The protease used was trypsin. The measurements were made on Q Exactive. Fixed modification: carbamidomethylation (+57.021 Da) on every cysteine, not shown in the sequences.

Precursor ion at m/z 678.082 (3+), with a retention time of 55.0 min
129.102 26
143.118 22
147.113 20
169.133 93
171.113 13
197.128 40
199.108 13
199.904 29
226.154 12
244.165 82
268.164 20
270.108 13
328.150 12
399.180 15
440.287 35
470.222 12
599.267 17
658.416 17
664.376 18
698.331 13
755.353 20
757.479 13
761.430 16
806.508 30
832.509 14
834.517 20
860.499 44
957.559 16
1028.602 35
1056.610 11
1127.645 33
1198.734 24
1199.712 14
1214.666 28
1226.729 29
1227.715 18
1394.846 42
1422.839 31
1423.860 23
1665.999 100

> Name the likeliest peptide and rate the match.
* AVPVPVDRPVPVPVAVPVPK	0.98

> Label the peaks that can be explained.
y16 at 1665.999; VP-28 internal at 169.133; y2 at 244.165; a14 at 1394.846; VP internal at 197.128; y4 at 440.287; b11 at 1127.645; b14 at 1422.839; y8 at 806.508; b12 at 1226.729; y1-18 at 129.102; y12 at 1198.734; a2 at 143.118; y1 at 147.113; b3 at 268.164; PVPVDR internal at 664.376; b2 at 171.113; y2-18 at 226.154

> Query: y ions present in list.
y1, y2, y4, y8, y12 and y16.

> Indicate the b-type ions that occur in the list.
b2, b3, b11, b12 and b14.

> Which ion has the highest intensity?
The signal at m/z 1665.999 corresponds to y16, namely the last 16 residues (PVDRPVPVPVAVPVPK), charge 1+.